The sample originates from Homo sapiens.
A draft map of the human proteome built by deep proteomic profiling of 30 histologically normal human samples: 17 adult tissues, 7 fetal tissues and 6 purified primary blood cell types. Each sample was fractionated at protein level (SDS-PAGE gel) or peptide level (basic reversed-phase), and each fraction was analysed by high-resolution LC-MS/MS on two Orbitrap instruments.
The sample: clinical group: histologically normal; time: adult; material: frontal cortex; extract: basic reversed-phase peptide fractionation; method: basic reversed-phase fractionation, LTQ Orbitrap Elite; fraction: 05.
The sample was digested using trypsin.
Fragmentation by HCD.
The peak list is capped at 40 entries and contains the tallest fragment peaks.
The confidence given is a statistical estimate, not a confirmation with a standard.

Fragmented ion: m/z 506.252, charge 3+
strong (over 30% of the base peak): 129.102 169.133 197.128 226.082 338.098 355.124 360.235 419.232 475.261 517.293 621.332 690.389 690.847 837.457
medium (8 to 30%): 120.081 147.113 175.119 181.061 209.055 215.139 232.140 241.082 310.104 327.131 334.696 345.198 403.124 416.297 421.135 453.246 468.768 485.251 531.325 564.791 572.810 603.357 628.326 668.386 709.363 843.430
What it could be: {"[Gln->pyro-Glu]-QNEEPVFSKDGRK": "99%"}
Modified residues: cyclisation to pyroglutamate on the N-terminus
Calculated mass: 1515.7318 Da
Bonds covered: 10 of 12
From protein: A-type potassium channel modulatory protein DPP6 (DPP6, P42658)
Position in protein: 433-445
Species: Homo sapiens
Order not fixed by the main ion series: Q1-N2, G11-R12
Peaks accounted for:
517.293 → y9++
837.457 → y7
169.133 → int. PV-CO
197.128 → int. PV
129.102 → y1-H2O
338.098 → b3-NH3
419.232 → y7++
475.261 → y4
690.389 → y6
226.082 → b2
355.124 → b3
360.235 → y3
209.055 → b2-NH3
120.081 → immonium F
468.768 → y8++
603.357 → y5
147.113 → y1
572.810 → y10-H2O++
327.131 → a3